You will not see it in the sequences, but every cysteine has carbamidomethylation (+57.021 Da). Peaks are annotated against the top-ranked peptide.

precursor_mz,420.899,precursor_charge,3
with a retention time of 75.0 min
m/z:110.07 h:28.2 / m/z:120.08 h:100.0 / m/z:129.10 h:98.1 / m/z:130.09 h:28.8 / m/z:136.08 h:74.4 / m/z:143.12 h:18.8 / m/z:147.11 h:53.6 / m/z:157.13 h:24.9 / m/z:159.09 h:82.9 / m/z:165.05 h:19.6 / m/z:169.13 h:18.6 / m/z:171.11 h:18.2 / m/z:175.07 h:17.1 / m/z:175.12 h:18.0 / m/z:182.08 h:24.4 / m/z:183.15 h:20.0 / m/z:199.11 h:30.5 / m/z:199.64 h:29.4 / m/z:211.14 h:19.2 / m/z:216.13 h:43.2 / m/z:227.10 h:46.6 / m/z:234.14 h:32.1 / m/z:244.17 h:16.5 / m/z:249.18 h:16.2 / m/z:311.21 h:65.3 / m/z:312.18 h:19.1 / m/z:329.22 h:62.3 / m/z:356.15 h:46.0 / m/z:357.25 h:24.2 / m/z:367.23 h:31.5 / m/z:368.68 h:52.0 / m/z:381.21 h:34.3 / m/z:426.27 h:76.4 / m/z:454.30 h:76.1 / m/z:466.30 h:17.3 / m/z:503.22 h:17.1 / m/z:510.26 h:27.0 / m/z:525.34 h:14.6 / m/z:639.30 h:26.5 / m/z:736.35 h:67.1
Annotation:
120.08 → imm(F)
129.10 → y1-H2O
130.09 → y1-NH3
147.11 → y1
183.15 → int LP-CO
199.11 → b2-NH3
211.14 → int LP
216.13 → b2
227.10 → int PE
234.14 → y2
311.21 → b3-H2O
329.22 → b3
356.15 → int PEE
368.68 → y6++
381.21 → y3
426.27 → b4
503.22 → int PEEF
510.26 → y4
525.34 → b5
639.30 → y5
736.35 → y6
ID: SKLPVPEEFSK (near certain)
Modifications: none | Chemical formula: C58H93N13O18 | Intensity explained: 63% | Backbone bonds with an ion: 9 of 10 | Measured neutral mass: 1259.675 Da | Order not fixed by the main ion series: S1-K2

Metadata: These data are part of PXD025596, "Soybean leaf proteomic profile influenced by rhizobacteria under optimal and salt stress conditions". The sample under study is from Glycine max. The sample: material: leaf; setting: growth chamber, vermiculite; time: 28 days after planting. The proteins were cleaved with trypsin. The peptides were measured on Q Exactive HF.